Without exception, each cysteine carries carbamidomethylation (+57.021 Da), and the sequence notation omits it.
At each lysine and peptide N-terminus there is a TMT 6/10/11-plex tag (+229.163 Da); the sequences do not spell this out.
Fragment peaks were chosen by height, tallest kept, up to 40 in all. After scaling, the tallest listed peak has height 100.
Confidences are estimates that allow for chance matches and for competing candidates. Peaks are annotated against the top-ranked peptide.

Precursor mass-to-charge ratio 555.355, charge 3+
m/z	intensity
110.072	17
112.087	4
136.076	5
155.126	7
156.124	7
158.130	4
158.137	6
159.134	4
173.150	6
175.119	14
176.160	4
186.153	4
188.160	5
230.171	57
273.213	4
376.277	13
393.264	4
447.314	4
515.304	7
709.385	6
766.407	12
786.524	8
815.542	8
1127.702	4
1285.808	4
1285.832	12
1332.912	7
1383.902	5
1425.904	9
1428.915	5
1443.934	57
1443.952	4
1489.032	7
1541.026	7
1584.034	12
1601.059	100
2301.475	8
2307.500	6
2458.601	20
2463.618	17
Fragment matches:
y1+	175.12
b3+	815.54
immonium R-NH3	112.09
whole tag	230.17
Call: KLDKLGM[Oxidation]R
Assignment confidence: fairly confident, 90%
PTMs: oxidation on M7 | Monoisotopic mass: 1663.0423 Da | Matched intensity: 17% | Cleavages seen: 2 of 7 | Organism: Homo sapiens | Observed mass: 1663.043 Da | Residues whose order the peaks leave open: K1-D3, K4-M7

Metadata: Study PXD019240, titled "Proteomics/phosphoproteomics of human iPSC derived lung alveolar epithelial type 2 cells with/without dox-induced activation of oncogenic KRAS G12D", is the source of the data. Organism: Homo sapiens. The digesting enzyme was trypsin. Tandem mass spectra were obtained on Q Exactive HF-X. Fragments with a clear isotope pattern were recalculated as singly charged ions.